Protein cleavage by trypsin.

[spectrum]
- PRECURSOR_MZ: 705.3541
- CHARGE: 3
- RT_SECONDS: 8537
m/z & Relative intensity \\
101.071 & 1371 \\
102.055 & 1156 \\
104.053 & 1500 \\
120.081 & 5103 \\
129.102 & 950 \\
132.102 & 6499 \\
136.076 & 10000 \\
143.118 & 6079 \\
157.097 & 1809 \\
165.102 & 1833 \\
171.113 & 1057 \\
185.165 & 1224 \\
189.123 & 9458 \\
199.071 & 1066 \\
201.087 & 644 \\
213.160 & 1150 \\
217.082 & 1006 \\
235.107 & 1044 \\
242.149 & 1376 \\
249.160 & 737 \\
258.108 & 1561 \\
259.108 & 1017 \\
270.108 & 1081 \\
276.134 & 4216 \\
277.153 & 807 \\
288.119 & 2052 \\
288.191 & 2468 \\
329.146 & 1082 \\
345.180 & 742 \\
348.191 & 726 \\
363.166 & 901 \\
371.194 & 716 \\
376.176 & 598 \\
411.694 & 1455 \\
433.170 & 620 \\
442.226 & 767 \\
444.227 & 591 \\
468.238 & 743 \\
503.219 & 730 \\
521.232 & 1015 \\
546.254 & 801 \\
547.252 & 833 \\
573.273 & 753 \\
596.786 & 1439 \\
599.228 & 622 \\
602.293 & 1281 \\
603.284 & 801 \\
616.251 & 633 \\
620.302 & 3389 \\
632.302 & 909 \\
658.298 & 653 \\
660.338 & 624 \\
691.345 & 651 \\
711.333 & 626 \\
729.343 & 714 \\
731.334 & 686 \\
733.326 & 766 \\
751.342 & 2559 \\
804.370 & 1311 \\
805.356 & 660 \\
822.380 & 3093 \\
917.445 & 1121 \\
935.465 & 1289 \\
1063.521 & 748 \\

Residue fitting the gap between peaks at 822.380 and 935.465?
The observed gap, 113.085, agrees with the residue mass of leucine or isoleucine (L/I), 113.084.

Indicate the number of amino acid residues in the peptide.
20 amino acid residues.

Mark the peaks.
y1 +L = 132.102 | y2 +G = 189.123 | y3 +V = 288.191 | b2 +FQ = 276.134 | b3 +S = 363.166 | b5 +SA = 521.232 | b6 +V = 620.302 | b7 +M = 751.342 | b8 +A = 822.380 | b9 +L = 935.465 | b10 +Q = 1063.521 | y2-18 = 171.113 | b2-17 = 259.108 | b4-17 = 433.170 | b5-18 = 503.219 | b6-18 = 602.293 | b7-18 = 733.326 | b8-18 = 804.370 | b8-17 = 805.356 | b9-18 = 917.445 | int(VG-28) = 129.102 | int(VG) = 157.097 | int(LV-28) = 185.165 | int(SE-18) = 199.071 | int(EA) = 201.087 | int(LV) = 213.160 | int(SE) = 217.082 | int(AY) = 235.107 | int(LQ) = 242.149 | int(YL-28) = 249.160 | int(QE) = 258.108 | int(EAS-18) = 270.108 | int(YL) = 277.153 | int(EAS) = 288.119 | int(QEA) = 329.146 | int(AYL) = 348.191 | int(LQE) = 371.194 | int(ALQE) = 442.226 | int(MALQ) = 444.227 | imm Q = 101.071 | imm E = 102.055 | imm M = 104.053 | imm F = 120.081 | imm Y = 136.076

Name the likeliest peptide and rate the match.
FQSSAVMALQEASEAYLVGL, probability 0.99

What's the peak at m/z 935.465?
m/z 935.465 = b9; the first 9 residues (FQSSAVMAL), charge 1+.

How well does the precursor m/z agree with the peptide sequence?
Using the theoretical m/z of 705.3540, one obtains an error of +0.1 ppm.

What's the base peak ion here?
m/z: 136.076 | Ion: imm Y | Description: the immonium ion of tyrosine